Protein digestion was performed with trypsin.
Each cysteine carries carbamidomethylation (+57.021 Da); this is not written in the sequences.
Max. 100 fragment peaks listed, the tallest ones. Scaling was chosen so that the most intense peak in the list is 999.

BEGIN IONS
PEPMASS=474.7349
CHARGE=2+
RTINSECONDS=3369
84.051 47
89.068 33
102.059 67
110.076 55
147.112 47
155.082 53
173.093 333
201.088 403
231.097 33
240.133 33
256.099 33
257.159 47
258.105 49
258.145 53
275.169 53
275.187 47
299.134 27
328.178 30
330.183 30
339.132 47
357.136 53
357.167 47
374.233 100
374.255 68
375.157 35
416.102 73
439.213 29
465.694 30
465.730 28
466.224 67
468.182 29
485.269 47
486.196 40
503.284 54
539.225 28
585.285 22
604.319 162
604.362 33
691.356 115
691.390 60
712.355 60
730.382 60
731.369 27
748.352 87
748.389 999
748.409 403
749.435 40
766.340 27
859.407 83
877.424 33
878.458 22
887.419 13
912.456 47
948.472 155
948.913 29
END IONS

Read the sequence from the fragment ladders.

Taking the precursor at m/z 474.7349 with its charge of 2+, we get a neutral mass of 947.455 Da.

The y series goes from the C-terminus, and its starting value is water plus a proton (19.018):
y1 147.112: +128.094 = K
y2 275.169: +128.057 = Q
y3 374.233: +99.064 = V
y4 503.284: +129.051 = E
y5 604.319: +101.035 = T
y6 691.356: +87.037 = S
y7 748.389: +57.033 = G
y8 877.424: +129.035 = E
Gap between the last y ion and the whole peptide (MH+): 71.04 = A

b series | from N-terminus | start H+ (1.007):
b2 201.088: +200.081 = a gap that could be A + E
b3 258.105: +57.017 = G

This spectrum was matched to AEGSTEVQK, which has a computed mass of 947.456 Da.

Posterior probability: 99%
Annotated peaks: 147.112: y1+; 173.093: a2+; 201.088: b2+; 231.097: int. TE; 257.159: y2-H2O+; 258.105: b3+; 258.145: y2-NH3+; 275.169: y2+; 374.233: y3+; 439.213: y8++; 465.730: precursor-H2O++; 466.224: precursor-NH3++; 485.269: y4-H2O+; 503.284: y4+; 604.319: y5+; 691.356: y6+; 730.382: y7-H2O+; 731.369: y7-NH3+; 748.389: y7+; 859.407: y8-H2O+; 877.424: y8+